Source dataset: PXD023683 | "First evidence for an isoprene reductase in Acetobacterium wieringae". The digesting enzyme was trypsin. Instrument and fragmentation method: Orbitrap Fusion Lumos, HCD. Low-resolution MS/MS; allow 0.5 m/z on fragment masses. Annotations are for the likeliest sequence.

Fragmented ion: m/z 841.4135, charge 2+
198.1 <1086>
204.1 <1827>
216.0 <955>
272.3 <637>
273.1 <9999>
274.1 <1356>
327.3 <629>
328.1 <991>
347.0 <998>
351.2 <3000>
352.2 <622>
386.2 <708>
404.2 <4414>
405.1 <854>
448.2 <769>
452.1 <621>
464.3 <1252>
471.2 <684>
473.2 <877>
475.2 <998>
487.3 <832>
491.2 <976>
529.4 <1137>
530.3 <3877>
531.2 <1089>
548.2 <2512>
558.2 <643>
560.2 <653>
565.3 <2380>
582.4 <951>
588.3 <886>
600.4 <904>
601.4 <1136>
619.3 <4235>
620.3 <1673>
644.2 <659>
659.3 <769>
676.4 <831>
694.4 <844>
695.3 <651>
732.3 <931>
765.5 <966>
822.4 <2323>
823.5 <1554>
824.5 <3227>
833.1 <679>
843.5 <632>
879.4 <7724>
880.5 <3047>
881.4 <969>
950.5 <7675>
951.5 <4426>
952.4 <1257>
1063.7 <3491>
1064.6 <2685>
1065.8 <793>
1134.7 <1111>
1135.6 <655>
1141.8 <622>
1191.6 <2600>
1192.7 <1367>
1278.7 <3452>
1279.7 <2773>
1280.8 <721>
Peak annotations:
204.1 → y2 +GK
351.2 → y3 +F
464.3 → y4 +L
565.3 → y5 +T
694.4 → y6 +E
765.5 → y7 +A
822.4 → y8 +G
879.4 → y9 +G
950.5 → y10 +A
1063.7 → y11 +I
1134.7 → y12 +A
1191.6 → y13 +G
1278.7 → y14 +S
216.0 → b2 +(carb)-TA
273.1 → b3 +G
404.2 → b4 +M
491.2 → b5 +S
548.2 → b6 +G
619.3 → b7 +A
732.3 → b8 +I
676.4 → y6-H2O
198.1 → b2-H2O
386.2 → b4-H2O
473.2 → b5-H2O
530.3 → b6-H2O
352.2 → y3 M+1
405.1 → b4 M+1
531.2 → b6-H2O M+1
620.3 → b7 M+1
823.5 → y8 M+1
880.5 → y9 M+1
951.5 → y10 M+1
1064.6 → y11 M+1
1135.6 → y12 M+1
1192.7 → y13 M+1
1279.7 → y14 M+1
Match: (carb)-TAGMSGAIAGGAETLFGK - probable
Modifications: carbamylation on the N-terminus | Elemental formula: C71H116N20O25S | Monoisotopic mass: 1680.8141 Da | Intensity explained: 78% | Bond coverage: 15 of 17 | Measured neutral mass: 1680.812 Da | Order taken from the database: T1-A2, G17-K18